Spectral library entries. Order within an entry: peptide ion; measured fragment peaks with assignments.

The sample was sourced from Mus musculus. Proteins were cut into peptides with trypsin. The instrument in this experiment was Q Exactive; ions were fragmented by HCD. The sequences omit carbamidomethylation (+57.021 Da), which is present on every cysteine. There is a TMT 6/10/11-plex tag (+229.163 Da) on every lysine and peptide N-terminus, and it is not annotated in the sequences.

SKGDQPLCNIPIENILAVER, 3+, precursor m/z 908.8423
110.072 64
133.043 44 imm(C(cam))
175.119 158 y1
183.149 206 int. PL-CO
211.144 126 int. PL
230.170 257 intact tag
275.080 79 int. CN
340.187 71 int. PIE
376.276 57
387.766 58
423.257 58
423.758 999 b4++
454.229 65 int. DQPL
473.792 45
474.263 49 y4
485.218 45 int. PLCN
487.787 365 b5++
510.320 61
536.313 165 b6++
551.302 41
567.313 44 int. PIENI
578.858 127
587.352 51 y5
592.855 225 b7++
627.366 97
658.873 109
664.388 54
672.870 115 b8++
684.387 61
689.383 58
691.387 41
715.895 57
729.892 329 b9++
730.393 345 b9++ isotope
786.434 55 b10++
814.478 82 y7
846.508 245 b4
943.519 77 y8
974.567 105 b5
1153.657 430 y10
ID confidence: 0.99